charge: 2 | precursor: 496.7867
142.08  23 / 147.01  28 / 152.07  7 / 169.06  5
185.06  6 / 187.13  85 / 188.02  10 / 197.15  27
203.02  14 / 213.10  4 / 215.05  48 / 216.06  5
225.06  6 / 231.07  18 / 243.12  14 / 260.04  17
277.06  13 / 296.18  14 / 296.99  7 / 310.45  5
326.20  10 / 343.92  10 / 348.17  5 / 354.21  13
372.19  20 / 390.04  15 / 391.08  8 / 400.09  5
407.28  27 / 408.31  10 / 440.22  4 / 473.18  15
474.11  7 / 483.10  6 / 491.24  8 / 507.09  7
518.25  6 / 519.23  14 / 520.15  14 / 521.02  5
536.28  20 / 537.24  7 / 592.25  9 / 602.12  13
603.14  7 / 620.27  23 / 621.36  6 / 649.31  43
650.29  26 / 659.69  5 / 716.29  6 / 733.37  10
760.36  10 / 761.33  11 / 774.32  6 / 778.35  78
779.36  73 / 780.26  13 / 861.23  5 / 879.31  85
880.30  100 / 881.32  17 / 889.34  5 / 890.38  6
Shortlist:
1. ITEIEFIK	0.99
PTMs: none
Molecular formula: C47H77N9O14
Precursor mass error: -0.2 ppm
Backbone bonds with an ion: 7 of 7
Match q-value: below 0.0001
Explained peaks:
m/z 147.01: y1
m/z 260.04: y2
m/z 407.28: y3
m/z 536.28: y4
m/z 649.31: y5
m/z 778.35: y6
m/z 879.31: y7
m/z 215.05: b2
m/z 733.37: b6
m/z 243.12: y2-NH3
m/z 518.25: y4-H2O
m/z 519.23: y4-NH3
m/z 760.36: y6-H2O
m/z 761.33: y6-NH3
m/z 197.15: b2-H2O
m/z 716.29: b6-NH3
m/z 187.13: a2
m/z 408.31: y3 isotope
m/z 537.24: y4 isotope

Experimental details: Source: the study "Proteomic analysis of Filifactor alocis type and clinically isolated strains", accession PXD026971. Taxon: Filifactor alocis. The sample: material: cells; medium: fastidious anaerobe agar; time: 3 days; extract: tryptic digest (PreOmics iST). Digestion enzyme: trypsin. Recorded with HCD fragmentation (instrument: Orbitrap Fusion). Fragment tolerance: 0.5 m/z.